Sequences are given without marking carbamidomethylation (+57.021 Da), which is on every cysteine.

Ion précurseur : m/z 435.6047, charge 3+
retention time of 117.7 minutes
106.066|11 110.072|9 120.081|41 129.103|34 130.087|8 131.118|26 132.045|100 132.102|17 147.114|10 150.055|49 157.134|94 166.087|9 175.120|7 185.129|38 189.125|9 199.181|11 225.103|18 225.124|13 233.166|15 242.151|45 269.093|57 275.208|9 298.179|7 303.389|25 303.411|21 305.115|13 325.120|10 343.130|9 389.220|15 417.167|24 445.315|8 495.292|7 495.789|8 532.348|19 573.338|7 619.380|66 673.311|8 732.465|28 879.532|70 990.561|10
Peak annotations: y1 +K (147.114), y2 +K (275.208), y4 +GL (445.315), y5 +S (532.348), y6 +S (619.380), y7 +I (732.465), y8 +F (879.532), b2 +AL (185.129), b5 +LQF (573.338), y1-18 (129.103), y1-17 (130.087), y9-17 (990.561), y9-18^2 (495.292), y9-17^2 (495.789), a2 (157.134), internal LQ (242.151), internal LQF (389.220), imm F (120.081)
Candidate: ALLQFISSGLKK
Probability correct: 99%
Modified residues: none | Formula: C61H105N15O16 | Theoretical neutral mass: 1303.7864 Da | Matched intensity: 52% | Protein match: Aconitate hydratase, mitochondrial (mAcon1, Q9VIE8) | Protein positions: 113-124 | Neutral mass: 1303.792 Da | Termini: one end was not made by the enzyme | Residues whose order the peaks leave open: A1-L2, L3-Q4, G9-L10

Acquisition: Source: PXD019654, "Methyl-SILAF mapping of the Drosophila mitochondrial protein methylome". Species of origin: Drosophila melanogaster. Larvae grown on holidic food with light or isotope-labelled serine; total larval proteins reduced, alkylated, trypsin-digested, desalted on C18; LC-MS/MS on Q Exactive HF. Proteolysis was carried out with trypsin. Fragmentation = HCD.